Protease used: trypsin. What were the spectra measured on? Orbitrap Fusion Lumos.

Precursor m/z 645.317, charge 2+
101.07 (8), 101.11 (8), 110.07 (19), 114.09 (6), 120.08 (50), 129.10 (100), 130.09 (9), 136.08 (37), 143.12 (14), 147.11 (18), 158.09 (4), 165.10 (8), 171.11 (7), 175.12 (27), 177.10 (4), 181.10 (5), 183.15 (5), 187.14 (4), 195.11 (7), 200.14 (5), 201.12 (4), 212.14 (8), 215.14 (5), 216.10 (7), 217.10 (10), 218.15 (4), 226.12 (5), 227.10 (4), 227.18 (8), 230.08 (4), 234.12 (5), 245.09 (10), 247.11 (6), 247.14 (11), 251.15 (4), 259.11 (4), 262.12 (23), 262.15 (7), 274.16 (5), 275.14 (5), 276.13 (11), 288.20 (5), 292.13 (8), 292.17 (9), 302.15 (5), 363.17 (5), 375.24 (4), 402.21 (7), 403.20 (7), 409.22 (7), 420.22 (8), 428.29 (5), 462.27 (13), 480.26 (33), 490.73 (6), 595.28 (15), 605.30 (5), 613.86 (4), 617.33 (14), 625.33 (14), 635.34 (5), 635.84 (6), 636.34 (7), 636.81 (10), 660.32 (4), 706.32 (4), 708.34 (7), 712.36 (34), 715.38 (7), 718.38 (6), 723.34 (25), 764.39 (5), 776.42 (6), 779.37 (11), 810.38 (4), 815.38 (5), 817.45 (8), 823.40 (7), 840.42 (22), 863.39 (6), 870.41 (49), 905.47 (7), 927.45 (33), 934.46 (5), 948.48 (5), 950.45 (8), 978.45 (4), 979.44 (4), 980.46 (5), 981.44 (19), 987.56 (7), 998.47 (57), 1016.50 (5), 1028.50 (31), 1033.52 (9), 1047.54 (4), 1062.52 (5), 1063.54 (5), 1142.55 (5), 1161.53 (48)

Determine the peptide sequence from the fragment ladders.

Precursor (2+) at m/z 645.317: neutral mass 1288.619 Da.

y ladder from the C-terminus, baseline water + proton = 19.018:
y1 175.12: +156.10 = R
y3 409.22: +234.10 = perhaps A + Y, or F + S, or H + P (order unknown)
y4 480.26: +71.04 = A
y5 595.28: +115.02 = D
y6 723.34: +128.06 = Q
y7 870.41: +147.07 = F
y8 998.47: +128.06 = Q
y9 1161.53: +163.06 = Y
Difference between MH+ and the last y ion: 128.10 = K

b series | from N-terminus | start H+ (1.007):
b2 292.17: +291.16 = perhaps K + Y (order unknown)
b3 420.22: +128.05 = Q
b? 810.38: +390.16 = an unassigned stretch

So far the sequence reads KYQFQDA<234.10>R, with masses in place of the unread parts.

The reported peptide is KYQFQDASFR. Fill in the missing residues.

SF accounts for the 234.10 gap (calc. 234.100).
The whole peptide comes to 1288.620 Da, against 1288.619 measured.

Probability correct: 0.99
Annotated peaks: y8+ 998.47 | Imm-F 120.08 | y7+ 870.41 | y9+ 1161.53 | Imm-Y 136.08 | y4+ 480.26 | y1+ 175.12 | y6+ 723.34 | y8-NH3+ 981.44 | y5+ 595.28 | prec-NH3++ 636.81 | b2+ 292.17 | a1+ 101.11 | Imm-Q 101.07 | b3+ 420.22 | b8-H2O+ 950.45 | b3-H2O+ 402.21 | b3-NH3+ 403.20 | y3+ 409.22 | y8-H2O++ 490.73 | y8-H2O+ 980.46 | b2-H2O+ 274.16 | b2-NH3+ 275.14 | y6-NH3+ 706.32 | y1-NH3+ 158.09 | b6+ 810.38
Another precursor seems to contribute: FNTSQSYSISR, 2+, precursor 645.31. Ions: b2+ 262.12 | y2+ 262.15 | b3+ 363.17 | y3+ 375.24 | y4+ 462.27 | y5+ 625.33 | y6+ 712.36 | y7+ 840.42 | y8+ 927.45 | y9+ 1028.50 | y10+ 1142.55